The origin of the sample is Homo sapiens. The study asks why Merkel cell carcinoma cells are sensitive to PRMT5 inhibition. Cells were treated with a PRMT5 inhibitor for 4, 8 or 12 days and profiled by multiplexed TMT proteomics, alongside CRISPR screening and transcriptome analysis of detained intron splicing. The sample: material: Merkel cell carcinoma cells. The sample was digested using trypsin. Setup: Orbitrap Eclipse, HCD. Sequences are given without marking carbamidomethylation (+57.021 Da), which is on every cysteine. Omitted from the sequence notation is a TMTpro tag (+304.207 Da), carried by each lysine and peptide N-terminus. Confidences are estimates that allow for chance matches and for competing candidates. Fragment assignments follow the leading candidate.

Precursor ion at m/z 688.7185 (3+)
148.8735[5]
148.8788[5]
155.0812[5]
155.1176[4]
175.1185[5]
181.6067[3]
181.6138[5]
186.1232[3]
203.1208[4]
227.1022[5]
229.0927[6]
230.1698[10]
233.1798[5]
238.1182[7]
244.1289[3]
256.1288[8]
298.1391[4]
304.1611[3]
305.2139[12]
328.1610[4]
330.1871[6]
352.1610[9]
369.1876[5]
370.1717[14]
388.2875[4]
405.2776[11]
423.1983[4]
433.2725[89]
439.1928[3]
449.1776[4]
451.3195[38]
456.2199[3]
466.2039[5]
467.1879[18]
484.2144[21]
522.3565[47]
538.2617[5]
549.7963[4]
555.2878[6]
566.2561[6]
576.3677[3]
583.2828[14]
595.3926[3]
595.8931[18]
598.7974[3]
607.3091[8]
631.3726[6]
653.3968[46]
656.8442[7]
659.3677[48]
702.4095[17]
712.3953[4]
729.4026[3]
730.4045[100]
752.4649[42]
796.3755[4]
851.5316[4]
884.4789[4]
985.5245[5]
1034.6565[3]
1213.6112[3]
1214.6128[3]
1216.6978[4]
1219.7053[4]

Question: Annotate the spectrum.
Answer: 451.3195 (y1 +K), 522.3565 (y2 +A), 653.3968 (y3 +M), 752.4649 (y4 +V), 851.5316 (y5 +V), 433.2725 (b1 +Q), 659.3677 (b3 +PE), 730.4045 (b4 +A), 884.4789 (b6 +PG), 985.5245 (b7 +T), 1213.6112 (b9 +NN), 712.3953 (b4-H2O), 405.2776 (a1), 631.3726 (a3), 702.4095 (a4), 155.0812 (int. PG), 227.1022 (int. PE), 229.0927 (int. NN), 238.1182 (int. PGT-H2O), 256.1288 (int. PGT), 298.1391 (int. PEA), 328.1610 (int. NNV), 330.1871 (int. VVM), 370.1717 (int. PGTN), 484.2144 (int. PGTNN), 583.2828 (int. PGTNNV), 305.2139 (tag ion), 1214.6128 (b9 iso1)

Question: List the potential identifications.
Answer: QPEAPGTNNVVMAK
How sure: high

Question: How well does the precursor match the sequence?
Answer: The computed m/z is 688.7183; the error is therefore +0.3 ppm.

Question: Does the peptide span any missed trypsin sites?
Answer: None were missed.

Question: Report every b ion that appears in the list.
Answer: b1, b3, b4, b6, b7 and b9.